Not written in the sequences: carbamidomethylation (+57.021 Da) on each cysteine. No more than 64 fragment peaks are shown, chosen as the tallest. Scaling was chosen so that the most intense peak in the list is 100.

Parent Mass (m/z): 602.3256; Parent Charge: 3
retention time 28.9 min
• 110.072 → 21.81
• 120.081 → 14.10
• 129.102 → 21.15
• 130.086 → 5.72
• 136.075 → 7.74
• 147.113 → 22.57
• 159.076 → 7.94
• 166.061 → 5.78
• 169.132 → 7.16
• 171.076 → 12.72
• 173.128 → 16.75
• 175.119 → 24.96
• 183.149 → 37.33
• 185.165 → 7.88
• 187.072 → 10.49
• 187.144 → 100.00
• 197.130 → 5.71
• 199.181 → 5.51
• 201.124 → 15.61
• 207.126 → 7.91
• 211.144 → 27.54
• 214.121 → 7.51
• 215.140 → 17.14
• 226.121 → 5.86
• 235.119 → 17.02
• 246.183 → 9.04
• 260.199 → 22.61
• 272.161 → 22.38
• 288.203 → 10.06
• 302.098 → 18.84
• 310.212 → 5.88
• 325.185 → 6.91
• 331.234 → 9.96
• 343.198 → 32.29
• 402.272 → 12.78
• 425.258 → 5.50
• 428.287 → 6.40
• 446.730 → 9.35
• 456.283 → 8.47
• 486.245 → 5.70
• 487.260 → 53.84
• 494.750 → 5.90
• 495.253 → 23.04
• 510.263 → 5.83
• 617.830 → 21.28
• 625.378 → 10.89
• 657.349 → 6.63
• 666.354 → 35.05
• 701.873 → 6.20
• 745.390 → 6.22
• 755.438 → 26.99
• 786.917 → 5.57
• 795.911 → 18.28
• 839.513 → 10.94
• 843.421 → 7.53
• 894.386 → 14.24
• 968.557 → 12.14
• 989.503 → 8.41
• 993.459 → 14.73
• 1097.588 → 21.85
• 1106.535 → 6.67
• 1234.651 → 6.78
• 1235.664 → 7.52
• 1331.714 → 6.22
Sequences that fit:
1. TLTSAPHEETLSLHIR (0.99)
Formula: C78H129N23O26
Neutral mass: 1803.955 Da
Specificity: one end was not made by the enzyme
Peaks accounted for:
mz,ion
110.072,Imm-H
175.119,y1
187.144,a2
197.130,b2-H2O
215.140,b2
288.203,y2
425.258,y3
617.830,y10++
625.378,y5
657.349,y11-H2O++
666.354,y11++
701.873,y12++
745.390,y13++
786.917,y14-H2O++
795.911,y14++
839.513,y7
968.557,y8
1097.588,y9
1234.651,y10
1235.664,y10 isotope
1331.714,y11

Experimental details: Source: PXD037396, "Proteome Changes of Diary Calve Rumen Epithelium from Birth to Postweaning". The sample was prepared from Bos taurus. Sample details: strain: Holstein; material: rumen epithelium. Proteins were subjected to digestion with trypsin. Acquired on Q Exactive HF with HCD.